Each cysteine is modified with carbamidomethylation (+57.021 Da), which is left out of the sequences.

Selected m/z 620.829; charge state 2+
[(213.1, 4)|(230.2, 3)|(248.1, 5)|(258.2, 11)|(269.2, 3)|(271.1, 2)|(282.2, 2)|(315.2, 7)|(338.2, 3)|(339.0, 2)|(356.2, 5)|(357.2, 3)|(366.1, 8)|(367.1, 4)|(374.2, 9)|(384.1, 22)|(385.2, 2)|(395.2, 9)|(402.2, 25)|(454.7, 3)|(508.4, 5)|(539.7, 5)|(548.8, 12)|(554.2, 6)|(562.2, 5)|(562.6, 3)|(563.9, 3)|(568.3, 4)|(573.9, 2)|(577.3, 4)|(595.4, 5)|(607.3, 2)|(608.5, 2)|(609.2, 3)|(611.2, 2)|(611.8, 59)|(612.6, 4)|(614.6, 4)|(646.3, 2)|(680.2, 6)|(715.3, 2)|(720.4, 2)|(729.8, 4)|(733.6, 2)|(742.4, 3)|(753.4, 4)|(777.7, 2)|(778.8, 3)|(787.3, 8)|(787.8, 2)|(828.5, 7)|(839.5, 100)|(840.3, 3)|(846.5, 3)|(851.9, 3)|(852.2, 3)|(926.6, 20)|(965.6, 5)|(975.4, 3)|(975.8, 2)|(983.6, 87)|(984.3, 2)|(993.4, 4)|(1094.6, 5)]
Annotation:
* 248.1 = y2
* 395.2 = y3
* 508.4 = y4
* 595.4 = y5
* 742.4 = y6
* 839.5 = y7
* 926.6 = y8
* 983.6 = y9
* 548.8 = y10(2+)
* 258.2 = b3
* 315.2 = b4
* 402.2 = b5
* 646.3 = b7
* 846.5 = b9
* 1094.6 = b11
* 384.1 = b5-H2O
* 715.3 = b8-H2O
* 828.5 = b9-H2O
* 374.2 = a5
* 611.8 = precursor-H2O(2+)
Top hit: SGIGSPFSLFTK
P(correct): 99%
Theoretical neutral mass: 1239.6499 Da; Explained intensity: 72%; Bond coverage: 10 of 11; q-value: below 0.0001; Protein: Uncharacterized protein (AB1Y20_020005, A0AB34JSF3); Protein's organism: Prymnesium parvum; Precursor neutral mass: 1239.643 Da; Order not fixed by the main ion series: S1-G2

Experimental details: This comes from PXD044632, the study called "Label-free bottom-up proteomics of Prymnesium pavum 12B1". Biological source: Prymnesium parvum. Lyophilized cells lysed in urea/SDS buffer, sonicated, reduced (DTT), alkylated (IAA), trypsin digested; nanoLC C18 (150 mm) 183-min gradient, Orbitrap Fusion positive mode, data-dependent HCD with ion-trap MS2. Sample conditions: strain: 12B1; material: lyophilized cell pellet; extract: tryptic peptides (urea/SDS lysate). The digest was prepared with trypsin. Instrument = Orbitrap Fusion; fragmentation = CID. Fragments were measured at unit resolution, so match them within 0.5 m/z.